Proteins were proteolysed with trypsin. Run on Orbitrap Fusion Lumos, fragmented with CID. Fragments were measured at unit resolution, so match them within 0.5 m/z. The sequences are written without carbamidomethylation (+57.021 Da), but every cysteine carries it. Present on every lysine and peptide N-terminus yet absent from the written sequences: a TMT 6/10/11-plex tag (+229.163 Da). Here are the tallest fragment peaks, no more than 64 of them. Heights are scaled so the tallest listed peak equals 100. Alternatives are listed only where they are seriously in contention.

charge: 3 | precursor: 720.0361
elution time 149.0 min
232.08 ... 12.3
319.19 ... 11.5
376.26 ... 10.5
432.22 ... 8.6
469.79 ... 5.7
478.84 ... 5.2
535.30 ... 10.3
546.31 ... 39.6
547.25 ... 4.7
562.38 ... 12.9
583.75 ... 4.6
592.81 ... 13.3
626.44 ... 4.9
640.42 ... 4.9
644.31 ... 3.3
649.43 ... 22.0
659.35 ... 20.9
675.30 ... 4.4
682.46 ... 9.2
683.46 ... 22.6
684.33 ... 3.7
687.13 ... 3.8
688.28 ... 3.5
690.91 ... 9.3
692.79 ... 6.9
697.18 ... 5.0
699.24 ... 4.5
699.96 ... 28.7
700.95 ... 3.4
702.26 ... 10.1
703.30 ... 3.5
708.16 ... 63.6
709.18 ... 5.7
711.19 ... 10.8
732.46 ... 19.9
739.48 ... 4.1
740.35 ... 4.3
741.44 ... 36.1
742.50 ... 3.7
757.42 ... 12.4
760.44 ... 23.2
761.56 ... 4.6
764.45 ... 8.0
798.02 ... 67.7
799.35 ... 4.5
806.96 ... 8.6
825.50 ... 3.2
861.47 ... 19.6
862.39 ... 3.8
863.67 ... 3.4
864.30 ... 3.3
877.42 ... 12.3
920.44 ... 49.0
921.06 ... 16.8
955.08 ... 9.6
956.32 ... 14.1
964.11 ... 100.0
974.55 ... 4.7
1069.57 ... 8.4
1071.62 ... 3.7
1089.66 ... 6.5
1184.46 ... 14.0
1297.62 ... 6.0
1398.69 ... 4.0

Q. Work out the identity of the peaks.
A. 232.08 [y(2) +GR]; 319.19 [y(3) +S]; 432.22 [y(4) +I]; 546.31 [y(5) +N]; 659.35 [y(6) +L]; 760.44 [y(7) +T]; 861.47 [y(8) +T]; 974.55 [y(9) +L]; 1089.66 [y(10) +D]; 740.35 [b(4)]; 956.32 [b(6) +TD]; 1069.57 [b(7) +I]; 535.30 [b(7)^2+]; 1184.46 [b(8) +D]; 1297.62 [b(9) +L]; 649.43 [b(9)^2+]; 1398.69 [b(10) +T]; 699.96 [b(10)^2+]; 806.96 [b(12)^2+ +TL]; 920.44 [b(14)^2+ +NI]; 964.11 [b(15)^2+ +S]; 1071.62 [y(10)-H2O]; 583.75 [b(8)-H2O^2+]; 640.42 [b(9)-H2O^2+]; 690.91 [b(10)-H2O^2+]; 741.44 [b(11)-H2O^2+]; 798.02 [b(12)-H2O^2+]; 955.08 [b(15)-H2O^2+]; 592.81 [b(8)^2+ or y(11)-H2O^2+]; 547.25 [y(5) M+1]; 761.56 [y(7) M+1]; 862.39 [y(8) M+1]

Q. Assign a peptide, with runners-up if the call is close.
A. EFSM[Oxidation]TDIDLTTLNISGR
ID confidence: 0.99

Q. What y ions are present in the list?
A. y2, y3, y4, y5, y6, y7, y8, y9 and y10.